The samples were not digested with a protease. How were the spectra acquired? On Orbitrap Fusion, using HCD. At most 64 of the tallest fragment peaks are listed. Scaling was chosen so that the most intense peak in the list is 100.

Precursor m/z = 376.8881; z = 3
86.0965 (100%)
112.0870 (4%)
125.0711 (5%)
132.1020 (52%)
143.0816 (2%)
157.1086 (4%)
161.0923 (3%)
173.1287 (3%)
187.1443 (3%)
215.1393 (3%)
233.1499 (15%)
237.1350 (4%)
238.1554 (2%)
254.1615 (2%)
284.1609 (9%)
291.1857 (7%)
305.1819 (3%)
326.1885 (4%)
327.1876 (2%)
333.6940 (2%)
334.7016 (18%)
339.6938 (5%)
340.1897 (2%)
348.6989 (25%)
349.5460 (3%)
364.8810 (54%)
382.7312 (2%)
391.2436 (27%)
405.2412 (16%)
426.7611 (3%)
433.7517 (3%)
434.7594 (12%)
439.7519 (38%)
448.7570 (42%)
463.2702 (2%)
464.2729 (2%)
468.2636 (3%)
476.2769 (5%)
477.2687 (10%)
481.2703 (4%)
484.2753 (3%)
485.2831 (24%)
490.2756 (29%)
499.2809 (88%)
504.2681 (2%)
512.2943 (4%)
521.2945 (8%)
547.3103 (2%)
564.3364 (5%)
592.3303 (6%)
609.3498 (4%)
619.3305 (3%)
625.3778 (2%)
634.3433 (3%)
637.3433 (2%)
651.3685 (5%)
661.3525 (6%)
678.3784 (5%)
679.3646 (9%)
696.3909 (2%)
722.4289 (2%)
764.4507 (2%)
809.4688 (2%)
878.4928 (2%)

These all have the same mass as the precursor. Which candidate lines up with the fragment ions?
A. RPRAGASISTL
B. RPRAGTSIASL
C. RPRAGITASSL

Result: A, RPRAGASISTL. The b and y ions that match come to 10 for A, 3 for B and 3 for C.

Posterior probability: 99%
Peak identities: 86.0965 = Imm-L/I, 499.2809 = b10++, 132.1020 = y1+, 448.7570 = b9++, 439.7519 = b9-H2O++, 490.2756 = b10-H2O++, 348.6989 = b7++, 405.2412 = b8++, 233.1499 = y2+, 679.3646 = b7-NH3+, 521.2945 = b5-NH3+, 592.3303 = b6-NH3+, 339.6938 = b7-H2O++, 678.3784 = b7-H2O+, 237.1350 = b2-NH3+, 112.0870 = Imm-R-NH3, 215.1393 = y2-H2O+, 305.1819 = b6++, 254.1615 = b2+, 696.3909 = b7+, 464.2729 = b4-NH3+, 878.4928 = b9-H2O+, 340.1897 = b7-NH3++, 809.4688 = b8+